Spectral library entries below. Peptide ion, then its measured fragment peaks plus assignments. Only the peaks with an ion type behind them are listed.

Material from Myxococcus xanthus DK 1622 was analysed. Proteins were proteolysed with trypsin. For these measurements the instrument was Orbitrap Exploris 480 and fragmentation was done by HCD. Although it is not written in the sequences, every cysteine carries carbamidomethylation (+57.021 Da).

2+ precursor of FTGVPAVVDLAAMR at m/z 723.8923
  (258.144 3) "internal-TGV"
  (268.166 4) "internal-VPA"
  (288.134 30) "b(3)-H2O"
  (306.144 12) "b(3)"
  (377.219 25) "a(4)"
  (405.215 5) "b(4)"
  (521.789 19) "y(10)++"
  (561.320 5) "y(5)"
  (676.343 4) "y(6)"
  (775.416 6) "y(7)"
  (874.480 6) "y(8)"
  (945.513 4) "y(9)"
  (1042.571 100) "y(10)"
  (1198.665 5) "y(12)"
Confidence: near certain